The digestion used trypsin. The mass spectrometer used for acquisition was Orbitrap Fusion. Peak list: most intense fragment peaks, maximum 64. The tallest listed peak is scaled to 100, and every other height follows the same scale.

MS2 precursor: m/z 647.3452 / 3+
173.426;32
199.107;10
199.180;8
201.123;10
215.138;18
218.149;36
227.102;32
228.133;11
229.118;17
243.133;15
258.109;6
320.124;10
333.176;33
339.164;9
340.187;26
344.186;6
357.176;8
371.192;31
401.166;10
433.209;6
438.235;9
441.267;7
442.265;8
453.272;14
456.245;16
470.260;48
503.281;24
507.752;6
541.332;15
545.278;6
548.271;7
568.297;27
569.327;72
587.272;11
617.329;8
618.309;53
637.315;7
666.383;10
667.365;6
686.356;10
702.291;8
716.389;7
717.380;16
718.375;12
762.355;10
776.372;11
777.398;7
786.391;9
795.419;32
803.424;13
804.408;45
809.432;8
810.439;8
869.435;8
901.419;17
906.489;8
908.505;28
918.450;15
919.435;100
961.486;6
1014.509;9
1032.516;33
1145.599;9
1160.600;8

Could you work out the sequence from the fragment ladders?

Precursor m/z = 647.3452, charge = 3+, neutral mass = 1939.014 Da.

Reading from the C-terminal end, the y series starts at water plus a proton (19.018):
y2 218.149: +199.131 = possibly A + K
y3 333.176: +115.027 = maybe D
y5 503.281: +170.105 = possibly A + V, or G + L/I
y6 618.309: +115.028 = D
y7 717.380: +99.071 = V
y8 804.408: +87.028 = S
y9 919.435: +115.027 = D
y10 1032.516: +113.081 = L/I
y11 1145.599: +113.083 = L/I
MH+ minus the last y ion: 794.42 = residues left unassigned

b ions, from the N-terminus, starting at a proton (1.007):
b2 243.133: +242.126 = possibly E + L/I, or K + N
b3 371.192: +128.059 = Q
b4 470.260: +99.068 = V
b5 569.327: +99.067 = V
b6 666.383: +97.056 = P
b7 795.419: +129.036 = E
b8 908.505: +113.086 = L/I

Reading, N- to C-terminus: <242.126>QVVPELLDSVD<170.105><115.027><199.131> (unresolved stretches are given as masses). Read L as L or I.

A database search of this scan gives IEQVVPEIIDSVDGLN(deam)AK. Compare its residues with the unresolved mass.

IE weighs 242.127, for the gap of 242.126.
GL weighs 170.106, for the gap of 170.105.
N(deam) weighs 115.027, for the gap of 115.027.
AK weighs 199.132, for the gap of 199.131.
Total: 1939.015 Da calculated, 1939.014 Da from the precursor.

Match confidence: 99%
Ion assignments: 199.11 PE-CO internal; 201.12 y2-NH3; 215.14 a2; 218.15 y2; 227.10 PE internal; 228.13 QV internal; 229.12 ID internal; 243.13 b2; 258.11 EQ internal; 333.18 y3; 339.16 EQV-H2O internal; 340.19 PEI internal; 357.18 EQV internal; 371.19 b3; 401.17 DGLN(deam) internal; 442.27 a4; 453.27 PEII internal; 456.25 EQVV internal; 470.26 b4; 503.28 y5; 507.75 y10-H2O 2+; 541.33 a5; 568.30 PEIID internal; 569.33 b5; 618.31 y6; 666.38 b6; 686.36 y13 2+; 717.38 y7; 786.39 y8-H2O; 795.42 b7; 804.41 y8; 901.42 y9-H2O; 908.51 b8; 919.44 y9; 1014.51 y10-H2O; 1032.52 y10; 1145.60 y11